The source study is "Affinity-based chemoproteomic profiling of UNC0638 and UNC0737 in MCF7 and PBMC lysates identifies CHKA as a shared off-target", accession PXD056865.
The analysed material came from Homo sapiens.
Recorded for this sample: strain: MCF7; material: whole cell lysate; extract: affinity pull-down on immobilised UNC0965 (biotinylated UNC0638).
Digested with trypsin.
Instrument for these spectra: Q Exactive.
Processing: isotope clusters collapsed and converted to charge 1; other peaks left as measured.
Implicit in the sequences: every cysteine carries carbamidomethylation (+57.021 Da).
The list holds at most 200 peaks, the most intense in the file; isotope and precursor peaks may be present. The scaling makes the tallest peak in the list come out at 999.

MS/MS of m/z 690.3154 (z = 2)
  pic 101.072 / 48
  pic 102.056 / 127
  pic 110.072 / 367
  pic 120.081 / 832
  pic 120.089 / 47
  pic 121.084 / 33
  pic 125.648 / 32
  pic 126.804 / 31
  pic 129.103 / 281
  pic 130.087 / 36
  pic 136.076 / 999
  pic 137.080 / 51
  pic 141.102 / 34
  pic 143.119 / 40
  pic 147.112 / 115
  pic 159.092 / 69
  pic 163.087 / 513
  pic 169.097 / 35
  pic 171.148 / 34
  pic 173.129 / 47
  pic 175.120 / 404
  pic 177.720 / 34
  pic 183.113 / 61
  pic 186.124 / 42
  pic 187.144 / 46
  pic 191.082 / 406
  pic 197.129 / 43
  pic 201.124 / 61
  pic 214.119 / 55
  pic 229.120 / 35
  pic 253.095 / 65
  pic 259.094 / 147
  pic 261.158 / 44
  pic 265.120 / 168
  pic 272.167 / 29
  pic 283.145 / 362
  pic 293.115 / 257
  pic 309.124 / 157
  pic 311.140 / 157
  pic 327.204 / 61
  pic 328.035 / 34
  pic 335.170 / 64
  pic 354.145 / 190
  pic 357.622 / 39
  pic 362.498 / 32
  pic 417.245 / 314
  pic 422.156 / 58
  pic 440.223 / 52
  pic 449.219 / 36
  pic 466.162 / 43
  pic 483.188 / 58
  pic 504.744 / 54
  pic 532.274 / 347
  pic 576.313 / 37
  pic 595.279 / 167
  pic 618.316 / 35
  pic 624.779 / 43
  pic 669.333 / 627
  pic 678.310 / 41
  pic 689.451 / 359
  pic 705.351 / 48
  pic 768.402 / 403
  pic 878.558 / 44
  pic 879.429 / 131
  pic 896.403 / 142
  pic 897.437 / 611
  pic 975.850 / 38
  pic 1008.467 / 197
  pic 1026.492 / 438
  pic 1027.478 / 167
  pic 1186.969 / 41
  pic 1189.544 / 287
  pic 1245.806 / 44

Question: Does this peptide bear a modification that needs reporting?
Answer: Yes, list carbamylation on the N-terminus.

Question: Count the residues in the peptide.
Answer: Peptide length = 10 residues.

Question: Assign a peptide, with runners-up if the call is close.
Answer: (carb)-FYEEVHDLER [85%]

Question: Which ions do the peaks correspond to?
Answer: imm E = 102.056, imm H = 110.072, imm F = 120.081, imm F M+1 = 121.084, imm Y = 136.076, imm Y M+1 = 137.080, a1 = 163.087, y1 = 175.120, b1 = 191.082, internal-EV-CO = 201.124, internal-EV = 229.120, internal-HD = 253.095, internal-EE = 259.094, internal-YE-CO = 265.120, internal-YE = 293.115, y5 2+ = 335.170, b2 = 354.145, y3 = 417.245, internal-YEE = 422.156, y7-H2O 2+ = 440.223, b3 = 483.188, y8-H2O 2+ = 504.744, y4 = 532.274, y9 2+ = 595.279, y5 = 669.333, y6 = 768.402, y7-H2O = 879.429, y7 = 897.437, y8 = 1026.492, y9 = 1189.544

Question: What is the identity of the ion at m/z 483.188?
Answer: The peak at m/z 483.188 belongs to b3, i.e. the first 3 residues (FYE), charge 1+.